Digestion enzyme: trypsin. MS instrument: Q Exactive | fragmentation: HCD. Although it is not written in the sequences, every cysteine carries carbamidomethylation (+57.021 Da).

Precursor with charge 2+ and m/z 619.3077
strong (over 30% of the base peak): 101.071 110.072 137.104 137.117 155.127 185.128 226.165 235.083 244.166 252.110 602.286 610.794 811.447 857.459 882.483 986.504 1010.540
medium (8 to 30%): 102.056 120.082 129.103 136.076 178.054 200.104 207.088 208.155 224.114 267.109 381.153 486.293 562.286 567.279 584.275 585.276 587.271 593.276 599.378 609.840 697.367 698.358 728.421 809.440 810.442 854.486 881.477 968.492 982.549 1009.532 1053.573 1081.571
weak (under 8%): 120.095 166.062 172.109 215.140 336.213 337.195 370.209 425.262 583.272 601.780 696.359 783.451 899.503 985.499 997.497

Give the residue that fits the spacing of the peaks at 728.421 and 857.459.
Observed 129.038, residue mass 129.043, matched to glutamate (E).

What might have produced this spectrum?
NHEEEISTLR[Label:13C(6)15N(4)] (0.99)

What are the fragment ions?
[(252.110, "b2"), (235.083, "b2-NH3"), (986.504, "y8"), (110.072, "immonium H"), (857.459, "y7"), (185.128, "y1"), (610.794, "precursor-NH3 2+"), (728.421, "y6"), (599.378, "y5"), (562.286, "y9 2+"), (381.153, "b3"), (486.293, "y4"), (224.114, "a2"), (968.492, "y8-H2O"), (102.056, "immonium E")]